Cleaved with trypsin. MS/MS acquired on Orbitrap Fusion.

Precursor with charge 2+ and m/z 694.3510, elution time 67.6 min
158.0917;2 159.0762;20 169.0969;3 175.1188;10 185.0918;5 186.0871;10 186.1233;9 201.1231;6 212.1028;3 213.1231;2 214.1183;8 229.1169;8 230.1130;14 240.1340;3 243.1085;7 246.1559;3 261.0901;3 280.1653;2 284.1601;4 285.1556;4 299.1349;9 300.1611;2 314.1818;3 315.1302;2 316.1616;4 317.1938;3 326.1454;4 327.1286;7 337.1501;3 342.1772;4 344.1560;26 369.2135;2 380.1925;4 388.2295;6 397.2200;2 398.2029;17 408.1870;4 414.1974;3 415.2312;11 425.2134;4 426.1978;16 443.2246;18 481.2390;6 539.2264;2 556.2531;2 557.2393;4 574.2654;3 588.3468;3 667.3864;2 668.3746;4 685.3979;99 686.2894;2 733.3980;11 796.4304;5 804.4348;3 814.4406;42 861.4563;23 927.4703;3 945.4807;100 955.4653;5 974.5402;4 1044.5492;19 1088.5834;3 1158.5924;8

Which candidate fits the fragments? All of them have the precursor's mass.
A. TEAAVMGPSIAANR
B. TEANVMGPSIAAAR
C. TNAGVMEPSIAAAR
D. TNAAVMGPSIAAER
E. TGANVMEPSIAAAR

Choice E (TGANVMEPSIAAAR).

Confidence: 0.99
Peak assignments:
- 175.12: y1
- 246.16: y2
- 317.19: y3
- 388.23: y4
- 588.35: y6
- 685.40: y7
- 814.44: y8
- 945.48: y9
- 1044.55: y10
- 1158.59: y11
- 159.08: b2
- 230.11: b3
- 344.16: b4
- 443.22: b5
- 574.27: b6
- 158.09: y1-NH3
- 667.39: y7-H2O
- 668.37: y7-NH3
- 796.43: y8-H2O
- 927.47: y9-H2O
- 212.10: b3-H2O
- 326.15: b4-H2O
- 327.13: b4-NH3
- 425.21: b5-H2O
- 426.20: b5-NH3
- 556.25: b6-H2O
- 557.24: b6-NH3
- 316.16: a4
- 415.23: a5
- 185.09: PS internal
- 186.09: AN internal
- 186.12: NV-CO internal
- 201.12: SI internal
- 214.12: NV internal
- 243.11: GAN internal
- 261.09: ME internal
- 285.16: ANV internal
- 342.18: GANV internal
- 369.21: PSIA internal